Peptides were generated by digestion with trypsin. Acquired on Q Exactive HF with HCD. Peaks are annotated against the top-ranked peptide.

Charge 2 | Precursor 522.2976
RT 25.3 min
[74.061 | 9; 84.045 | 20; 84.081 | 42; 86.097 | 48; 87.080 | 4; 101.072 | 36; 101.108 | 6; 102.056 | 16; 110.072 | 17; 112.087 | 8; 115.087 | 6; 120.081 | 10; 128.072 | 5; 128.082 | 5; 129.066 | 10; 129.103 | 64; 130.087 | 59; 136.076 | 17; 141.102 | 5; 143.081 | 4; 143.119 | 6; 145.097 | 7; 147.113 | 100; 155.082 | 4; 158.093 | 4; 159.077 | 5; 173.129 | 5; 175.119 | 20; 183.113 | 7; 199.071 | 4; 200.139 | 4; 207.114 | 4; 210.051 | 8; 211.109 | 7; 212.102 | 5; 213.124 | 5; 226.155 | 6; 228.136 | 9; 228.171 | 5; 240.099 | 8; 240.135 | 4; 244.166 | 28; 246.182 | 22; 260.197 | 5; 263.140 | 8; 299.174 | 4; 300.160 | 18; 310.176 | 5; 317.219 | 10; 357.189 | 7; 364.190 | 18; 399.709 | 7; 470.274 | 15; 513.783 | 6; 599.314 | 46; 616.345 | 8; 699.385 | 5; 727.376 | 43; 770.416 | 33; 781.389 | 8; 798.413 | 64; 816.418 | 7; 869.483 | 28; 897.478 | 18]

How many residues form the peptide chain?
The peptide has 9 residues.

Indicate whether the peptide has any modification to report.
Nope.

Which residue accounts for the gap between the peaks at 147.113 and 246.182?
Measured gap 99.069 versus residue mass 99.068: a match to valine (V).

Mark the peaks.
84.05: immonium E-H2O
84.08: immonium K-NH3
86.10: immonium L/I
101.07: immonium Q
101.11: immonium K
102.06: immonium E
112.09: immonium R-NH3
129.10: y1-H2O
130.09: y1-NH3
147.11: y1
228.17: y2-H2O
246.18: y2
299.17: internal QAV
300.16: b5++
317.22: y3
357.19: b3
364.19: b6++
399.71: b7++
470.27: b4
513.78: p-NH3++
599.31: b5
727.38: b6
770.42: a7
781.39: b7-NH3
798.41: b7
869.48: y8-H2O
897.48: b8

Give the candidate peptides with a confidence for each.
RAELEQAVK
Confidence: 99%
Other possibilities: none

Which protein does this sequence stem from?
Nuclear anchorage protein 1 (anc-1, Q9N4M4, Caenorhabditis elegans), residues 3536 to 3544.

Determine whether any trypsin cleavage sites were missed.
Uncut after R1; total 1.

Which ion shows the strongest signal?
That peak, m/z 147.113, is y1: the last residue (K), charge 1+.